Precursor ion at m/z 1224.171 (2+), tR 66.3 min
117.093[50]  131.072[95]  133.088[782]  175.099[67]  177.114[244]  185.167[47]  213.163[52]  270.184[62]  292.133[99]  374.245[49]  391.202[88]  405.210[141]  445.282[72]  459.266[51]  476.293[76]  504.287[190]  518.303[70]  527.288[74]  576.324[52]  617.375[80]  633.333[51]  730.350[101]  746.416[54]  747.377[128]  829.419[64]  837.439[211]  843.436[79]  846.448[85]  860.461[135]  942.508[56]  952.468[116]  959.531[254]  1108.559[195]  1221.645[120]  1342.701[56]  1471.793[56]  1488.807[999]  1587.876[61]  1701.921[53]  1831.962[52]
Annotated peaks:
a2: 185.167
b2: 213.163
b3: 270.184
internal GYA: 292.133
y3: 374.245
y4: 445.282
a5: 476.293
b5: 504.287
y5: 576.324
b6: 617.375
b7: 746.416
y8: 837.439
b8-NH3: 843.436
b8: 860.461
b9-NH3: 942.508
y9: 952.468
b9: 959.531
y11: 1108.559
y12: 1221.645
y15: 1488.807
y16: 1587.876
y17: 1701.921
Plausible peptides: {"VIGYAIENVPGLLGVDGGFMANIK": "99%"}
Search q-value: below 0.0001
Precursor neutral mass: 2446.327 Da

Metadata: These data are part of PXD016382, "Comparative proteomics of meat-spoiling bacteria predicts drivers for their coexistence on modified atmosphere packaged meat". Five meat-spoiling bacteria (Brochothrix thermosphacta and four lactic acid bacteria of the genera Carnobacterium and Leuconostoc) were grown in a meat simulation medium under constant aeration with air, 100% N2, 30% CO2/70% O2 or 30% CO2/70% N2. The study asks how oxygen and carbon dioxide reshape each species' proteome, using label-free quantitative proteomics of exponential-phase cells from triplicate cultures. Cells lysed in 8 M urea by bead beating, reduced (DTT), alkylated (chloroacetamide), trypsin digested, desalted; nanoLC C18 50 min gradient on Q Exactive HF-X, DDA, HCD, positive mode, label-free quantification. Recorded for this sample: material: bacterial cells; medium: meat simulation medium; time: exponential growth phase. Protease used: trypsin. These are HCD spectra acquired on Q Exactive HF-X.